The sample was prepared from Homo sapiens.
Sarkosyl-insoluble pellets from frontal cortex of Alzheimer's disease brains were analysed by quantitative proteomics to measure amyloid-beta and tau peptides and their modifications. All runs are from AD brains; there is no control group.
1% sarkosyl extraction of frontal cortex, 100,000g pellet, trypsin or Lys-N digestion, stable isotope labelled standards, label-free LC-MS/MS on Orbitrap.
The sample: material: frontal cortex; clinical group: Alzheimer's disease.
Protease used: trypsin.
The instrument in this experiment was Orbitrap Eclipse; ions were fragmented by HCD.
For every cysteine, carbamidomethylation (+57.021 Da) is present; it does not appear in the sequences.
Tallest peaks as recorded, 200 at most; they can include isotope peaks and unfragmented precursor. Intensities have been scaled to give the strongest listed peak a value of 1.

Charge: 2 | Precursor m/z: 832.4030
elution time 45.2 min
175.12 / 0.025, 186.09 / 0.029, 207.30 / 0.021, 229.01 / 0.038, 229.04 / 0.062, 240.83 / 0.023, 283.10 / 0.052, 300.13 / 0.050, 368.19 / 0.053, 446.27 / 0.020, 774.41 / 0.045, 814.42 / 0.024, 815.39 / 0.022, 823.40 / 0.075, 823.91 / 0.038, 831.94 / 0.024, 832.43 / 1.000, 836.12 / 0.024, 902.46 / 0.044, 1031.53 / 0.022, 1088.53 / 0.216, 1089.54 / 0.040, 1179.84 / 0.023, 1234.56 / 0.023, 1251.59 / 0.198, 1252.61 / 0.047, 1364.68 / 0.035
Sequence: QGNIYGEQAQEAVTR
Probability: 99%
Elemental formula: C69H110N22O26 | Calculated mass: 1662.7962 Da | Error: -2.8 ppm | Protein match: Spectrin beta chain, non-erythrocytic 4 (SPTBN4, Q9H254) | Residues: 1268-1282 | Measured neutral mass: 1662.791 Da | Order not fixed by the main ion series: Q1-G2, A9-E11, A12-T14
Peak identities:
175.12  y1
446.27  y4
774.41  y7
902.46  y8
1031.53  y9
1088.53  y10
1251.59  y11
1364.68  y12
186.09  b2
300.13  b3
1234.56  y11-NH3
283.10  b3-NH3
823.40  p-H2O^2
1089.54  y10+i